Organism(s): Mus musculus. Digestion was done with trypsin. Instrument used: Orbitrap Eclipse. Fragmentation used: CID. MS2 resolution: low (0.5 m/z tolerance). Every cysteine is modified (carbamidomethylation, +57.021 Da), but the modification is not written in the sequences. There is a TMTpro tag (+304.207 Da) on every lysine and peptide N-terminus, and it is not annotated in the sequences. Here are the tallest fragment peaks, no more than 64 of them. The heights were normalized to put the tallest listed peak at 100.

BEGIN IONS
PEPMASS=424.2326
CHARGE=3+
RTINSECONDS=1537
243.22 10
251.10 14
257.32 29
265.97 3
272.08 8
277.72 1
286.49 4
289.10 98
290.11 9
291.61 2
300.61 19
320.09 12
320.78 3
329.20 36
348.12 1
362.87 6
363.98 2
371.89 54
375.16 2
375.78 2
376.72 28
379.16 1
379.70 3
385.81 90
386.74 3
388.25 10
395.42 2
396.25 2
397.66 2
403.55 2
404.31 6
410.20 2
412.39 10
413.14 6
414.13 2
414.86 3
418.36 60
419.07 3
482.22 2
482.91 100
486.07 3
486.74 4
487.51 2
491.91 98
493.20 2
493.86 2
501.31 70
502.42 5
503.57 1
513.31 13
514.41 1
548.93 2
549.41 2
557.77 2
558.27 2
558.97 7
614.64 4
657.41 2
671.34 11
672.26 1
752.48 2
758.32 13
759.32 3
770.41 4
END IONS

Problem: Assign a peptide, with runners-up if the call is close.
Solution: AHSGLPDNR
Reliability: 0.99

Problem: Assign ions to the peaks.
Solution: 251.10: y4++; 257.32: b2++; 289.10: y2; 300.61: b3++; 320.09: b4-H2O++; 329.20: b4++; 376.72: b5-H2O++; 379.70: y7++; 385.81: b5++; 404.31: y3; 418.36: precursor-H2O+++; 482.91: b7-H2O++; 491.91: b7++; 501.31: y4; 502.42: y4 iso1; 513.31: b2; 514.41: b2 iso1; 657.41: b4; 671.34: y6; 672.26: y6 iso1; 758.32: y7; 759.32: y7 iso1; 770.41: b5

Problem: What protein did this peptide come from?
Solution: Protein virilizer homolog (Virma, A2AIV2), residues 49 to 57.